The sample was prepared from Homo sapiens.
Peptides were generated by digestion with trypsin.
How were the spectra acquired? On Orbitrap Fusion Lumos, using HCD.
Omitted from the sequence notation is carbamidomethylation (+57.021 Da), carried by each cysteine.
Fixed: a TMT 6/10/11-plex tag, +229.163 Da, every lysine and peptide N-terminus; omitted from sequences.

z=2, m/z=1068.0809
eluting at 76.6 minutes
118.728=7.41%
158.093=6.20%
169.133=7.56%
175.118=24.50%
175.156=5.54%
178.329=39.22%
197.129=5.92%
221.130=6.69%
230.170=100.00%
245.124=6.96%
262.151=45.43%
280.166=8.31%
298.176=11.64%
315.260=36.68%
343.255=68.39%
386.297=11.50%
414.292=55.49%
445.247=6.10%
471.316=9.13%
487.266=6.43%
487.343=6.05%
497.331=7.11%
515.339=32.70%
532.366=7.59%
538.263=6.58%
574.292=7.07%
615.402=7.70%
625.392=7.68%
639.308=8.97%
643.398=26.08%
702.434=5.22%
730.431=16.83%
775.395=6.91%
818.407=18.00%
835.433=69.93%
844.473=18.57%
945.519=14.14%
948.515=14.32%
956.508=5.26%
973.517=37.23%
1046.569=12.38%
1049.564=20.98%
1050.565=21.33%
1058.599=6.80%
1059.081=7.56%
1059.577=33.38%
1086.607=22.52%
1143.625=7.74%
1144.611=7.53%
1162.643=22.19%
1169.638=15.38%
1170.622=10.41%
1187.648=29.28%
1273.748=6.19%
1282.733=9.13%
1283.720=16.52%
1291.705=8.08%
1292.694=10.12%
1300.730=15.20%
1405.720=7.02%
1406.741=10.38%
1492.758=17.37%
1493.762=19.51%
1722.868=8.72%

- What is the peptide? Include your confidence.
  {"LATQSNEITIPVTFESR": "99%"}

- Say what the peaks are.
  y1-NH3 = 158.093, internal PV-CO = 169.133, y1 = 175.118, internal PV = 197.129, cleaved tag = 230.170, y2-NH3 = 245.124, y2 = 262.151, internal PVT-H2O = 280.166, internal PVT = 298.176, a1 = 315.260, b1 = 343.255, a2 = 386.297, b2 = 414.292, internal PVTF = 445.247, a3 = 487.343, b3-H2O = 497.331, b3 = 515.339, y4 = 538.263, a4 = 615.402, b4-H2O = 625.392, y5 = 639.308, b4 = 643.398, a5 = 702.434, b5 = 730.431, y7-NH3 = 818.407, y7 = 835.433, b6 = 844.473, a7 = 945.519, y8 = 948.515, b7 = 973.517, y9 = 1049.564, y9 iso1 = 1050.565, a8 = 1058.599, prec-H2O 2+ = 1059.081, prec-NH3 2+ = 1059.577, b8 = 1086.607, y10 = 1162.643, b9-H2O = 1169.638, b9-NH3 = 1170.622, b9 = 1187.648, b10 = 1300.730, y13 = 1492.758, y13 iso1 = 1493.762

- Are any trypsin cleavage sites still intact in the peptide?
  None present.